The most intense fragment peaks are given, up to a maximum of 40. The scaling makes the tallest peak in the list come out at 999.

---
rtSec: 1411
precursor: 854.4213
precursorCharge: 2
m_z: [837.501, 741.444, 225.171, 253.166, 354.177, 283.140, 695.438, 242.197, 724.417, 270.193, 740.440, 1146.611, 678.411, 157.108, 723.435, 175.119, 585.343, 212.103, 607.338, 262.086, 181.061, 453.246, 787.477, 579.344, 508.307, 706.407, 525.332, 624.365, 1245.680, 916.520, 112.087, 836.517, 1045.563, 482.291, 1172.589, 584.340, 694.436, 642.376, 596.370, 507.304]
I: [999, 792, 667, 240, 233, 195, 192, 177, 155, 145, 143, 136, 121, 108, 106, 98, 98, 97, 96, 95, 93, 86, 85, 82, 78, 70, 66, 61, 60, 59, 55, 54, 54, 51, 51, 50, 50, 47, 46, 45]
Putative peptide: unidentified

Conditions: Sample from Scylla paramamosain. The proteins were cleaved with trypsin. Tandem mass spectra were obtained on Orbitrap Fusion Lumos by means of HCD fragmentation.